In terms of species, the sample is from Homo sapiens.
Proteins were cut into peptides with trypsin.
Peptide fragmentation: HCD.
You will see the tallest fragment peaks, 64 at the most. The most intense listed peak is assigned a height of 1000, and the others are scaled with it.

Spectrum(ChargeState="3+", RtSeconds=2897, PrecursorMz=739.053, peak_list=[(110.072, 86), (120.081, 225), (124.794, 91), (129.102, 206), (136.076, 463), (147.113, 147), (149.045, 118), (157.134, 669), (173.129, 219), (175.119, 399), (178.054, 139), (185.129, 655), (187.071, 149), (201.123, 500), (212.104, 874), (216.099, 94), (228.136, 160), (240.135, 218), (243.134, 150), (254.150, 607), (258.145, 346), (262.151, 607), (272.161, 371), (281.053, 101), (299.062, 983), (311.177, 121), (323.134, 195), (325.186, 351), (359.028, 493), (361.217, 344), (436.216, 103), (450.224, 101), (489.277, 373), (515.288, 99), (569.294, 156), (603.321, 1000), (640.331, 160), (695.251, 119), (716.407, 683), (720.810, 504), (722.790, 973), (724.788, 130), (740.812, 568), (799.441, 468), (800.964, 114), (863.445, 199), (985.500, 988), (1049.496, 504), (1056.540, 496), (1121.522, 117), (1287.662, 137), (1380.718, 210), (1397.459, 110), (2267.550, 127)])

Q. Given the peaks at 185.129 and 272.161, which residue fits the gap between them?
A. For a gap of 87.032, the match is serine (S), with residue mass 87.032.

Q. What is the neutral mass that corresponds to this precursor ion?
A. Multiplying (m/z − 1.00728) by 3 gives a neutral mass of 2214.137 Da.

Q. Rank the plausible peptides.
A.
#1 ALSLGSLEPNLAGEM(ox)INQVSR 98%

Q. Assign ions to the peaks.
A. 157.134 [a2], 175.119 [y1], 185.129 [b2], 240.135 [internal SLG-H2O], 254.150 [b3-H2O], 258.145 [internal SLG], 262.151 [y2], 272.161 [b3], 325.186 [internal PNL], 361.217 [y3], 489.277 [y4], 603.321 [y5], 716.407 [y6], 799.441 [y7-CH4SO], 863.445 [y7], 985.500 [y9-CH4SO], 1049.496 [y9], 1056.540 [y10-CH4SO], 1380.718 [y13-CH4SO]